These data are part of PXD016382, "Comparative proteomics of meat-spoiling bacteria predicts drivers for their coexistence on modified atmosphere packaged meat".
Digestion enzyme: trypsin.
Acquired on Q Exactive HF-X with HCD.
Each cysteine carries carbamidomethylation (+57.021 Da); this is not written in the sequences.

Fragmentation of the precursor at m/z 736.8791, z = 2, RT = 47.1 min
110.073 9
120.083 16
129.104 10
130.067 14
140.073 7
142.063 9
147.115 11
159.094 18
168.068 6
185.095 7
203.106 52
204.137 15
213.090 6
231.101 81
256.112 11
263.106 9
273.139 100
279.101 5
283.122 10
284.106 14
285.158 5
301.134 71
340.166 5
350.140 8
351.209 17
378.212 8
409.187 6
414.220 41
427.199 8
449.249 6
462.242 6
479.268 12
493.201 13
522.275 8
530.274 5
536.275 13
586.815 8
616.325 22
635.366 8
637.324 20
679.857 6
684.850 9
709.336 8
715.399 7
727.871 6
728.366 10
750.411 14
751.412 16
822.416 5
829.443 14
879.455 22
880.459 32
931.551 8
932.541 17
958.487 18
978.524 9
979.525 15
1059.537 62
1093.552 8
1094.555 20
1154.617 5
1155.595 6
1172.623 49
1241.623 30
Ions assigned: 273.139 a2; 301.134 b2; 1059.537 y9; 1172.623 y10; 414.220 b3; 616.325 y5; 159.094 immonium W; 958.487 y8; 351.209 y3; 120.083 immonium F; 204.137 y2; 829.443 y7; 284.106 b2-NH3; 479.268 y4; 147.115 y1; 283.122 b2-H2O; 728.366 parent-NH3^2+; 129.104 y1-H2O; 110.073 immonium H; 586.815 y10^2+; 715.399 y6; 462.242 y4-NH3; 1155.595 y10-NH3; 679.857 y11^2+; 727.871 parent-H2O^2+; 1154.617 y10-H2O; 530.274 y9^2+
Assignment: NWLTENVHQFGK
Conf.: very high, 99%
Close rivals: none
Elemental formula: C67H97N19O19
Monoisotopic mass: 1471.7208 Da
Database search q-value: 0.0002
Looks chimeric with: TEFDVELTSAGSSK, charge 2, m/z 735.86; its peaks: 231.101 b2; 493.201 b4; 536.275 y6; 637.324 y7; 750.411 y8; 879.455 y9; 978.524 y10; 1093.552 y11